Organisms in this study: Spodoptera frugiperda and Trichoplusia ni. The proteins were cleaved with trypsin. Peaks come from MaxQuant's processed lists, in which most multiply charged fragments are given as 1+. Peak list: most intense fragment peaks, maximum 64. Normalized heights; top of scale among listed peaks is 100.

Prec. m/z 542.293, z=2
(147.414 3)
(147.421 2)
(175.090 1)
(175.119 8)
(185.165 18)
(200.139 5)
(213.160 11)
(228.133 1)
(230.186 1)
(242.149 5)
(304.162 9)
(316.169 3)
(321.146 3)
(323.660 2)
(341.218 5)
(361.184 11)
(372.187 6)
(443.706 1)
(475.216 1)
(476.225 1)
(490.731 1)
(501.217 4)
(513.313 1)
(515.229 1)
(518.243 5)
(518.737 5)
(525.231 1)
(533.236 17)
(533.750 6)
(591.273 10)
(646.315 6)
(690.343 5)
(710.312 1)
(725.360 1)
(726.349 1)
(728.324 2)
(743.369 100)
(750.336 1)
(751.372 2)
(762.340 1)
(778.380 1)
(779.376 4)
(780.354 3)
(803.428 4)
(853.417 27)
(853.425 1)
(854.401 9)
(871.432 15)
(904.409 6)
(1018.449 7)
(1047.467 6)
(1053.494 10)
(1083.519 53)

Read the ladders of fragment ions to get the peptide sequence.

The precursor m/z of 542.293 at charge 2+ translates to a neutral mass of 1082.571 Da.

y-ion ladder, read starting at the C-terminus, from H2O plus a proton (19.018):
y1 175.119: +156.101 = R
y2 304.162: +129.043 = E
y3 361.184: +57.022 = G
y5 533.236: +172.052 = a gap consistent with D + G
y6 646.315: +113.079 = L/I
y7 743.369: +97.054 = P
y8 871.432: +128.063 = Q
From the last y ion to the intact peptide (MH+): 212.15 = a gap consistent with L/I + V

b ladder, starting at 1.007 for a proton, read from the N-terminus:
b2 213.160: +212.153 = a gap consistent with L/I + V
b3 341.218: +128.058 = Q

Putting the steps together: [gap 212.153]QPL[gap 172.052]GER. This is not a full sequence. L is written for L/I.

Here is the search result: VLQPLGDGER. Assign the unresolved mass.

212.153: VL, 212.152 by calculation
172.052: GD, 172.048 by calculation
The whole peptide comes to 1082.572 Da, against 1082.571 measured.

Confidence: 99%
Assignments: y7 (743.37), y8-H2O (853.42), a2 (185.17), y5 (533.24), y8 (871.43), y3 (361.18), b2 (213.16), y8-NH3 (854.40), y2 (304.16), y1 (175.12), y7(2+) (372.19), y6 (646.32), b3 (341.22), internal LQ (242.15), y6(2+) (323.66), y7-H2O (725.36), y7-NH3 (726.35)